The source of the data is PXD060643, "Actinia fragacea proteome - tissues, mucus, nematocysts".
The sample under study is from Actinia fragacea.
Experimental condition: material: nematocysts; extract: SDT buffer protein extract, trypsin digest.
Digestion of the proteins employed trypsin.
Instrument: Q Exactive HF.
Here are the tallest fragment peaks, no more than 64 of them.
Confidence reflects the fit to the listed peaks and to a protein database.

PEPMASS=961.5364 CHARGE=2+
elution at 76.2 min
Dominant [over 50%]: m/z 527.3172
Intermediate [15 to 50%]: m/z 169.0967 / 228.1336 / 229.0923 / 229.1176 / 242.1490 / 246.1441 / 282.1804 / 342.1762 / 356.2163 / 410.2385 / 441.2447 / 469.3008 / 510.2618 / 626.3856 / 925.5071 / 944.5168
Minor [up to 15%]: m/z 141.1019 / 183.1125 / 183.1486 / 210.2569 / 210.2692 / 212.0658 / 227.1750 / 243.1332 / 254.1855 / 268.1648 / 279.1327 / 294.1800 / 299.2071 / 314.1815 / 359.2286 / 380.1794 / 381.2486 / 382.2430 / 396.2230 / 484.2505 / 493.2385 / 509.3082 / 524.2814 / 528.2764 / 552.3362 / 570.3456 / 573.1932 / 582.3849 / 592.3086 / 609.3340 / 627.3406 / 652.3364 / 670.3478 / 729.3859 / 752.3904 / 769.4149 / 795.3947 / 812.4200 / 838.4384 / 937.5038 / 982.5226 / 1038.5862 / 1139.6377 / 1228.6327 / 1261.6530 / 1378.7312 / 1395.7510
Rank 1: NNLVSVNAGLQSVVPAIQV
Match confidence: 0.98
Close rivals: nothing close
Modifications: none | Monoisotopic mass: 1921.0633 Da | Intensity explained: 66% | Bonds covered: 11 of 18 | Residues the ladder does not order: N7-A8, G9-L10, Q11-V13, P15-A16, Q18-V19
Explained peaks: y2 at 246.1441; y3 at 359.2286; y5 at 527.3172; y6 at 626.3856; b2 at 229.0923; b3 at 342.1762; b4 at 441.2447; b5 at 528.2764; b6 at 627.3406; b8 at 812.4200; b10 at 982.5226; b14 at 1395.7510; y2-H2O at 228.1336; y2-NH3 at 229.1176; b2-NH3 at 212.0658; b5-H2O at 510.2618; b6-H2O at 609.3340; b8-NH3 at 795.3947; b14-NH3 at 1378.7312; a3 at 314.1815; int(PA-CO) at 141.1019; int(PA) at 169.0967; int(LQ) at 242.1490; int(VPA) at 268.1648; int(PAI) at 282.1804; int(VPAI) at 381.2486; int(PAIQ) at 410.2385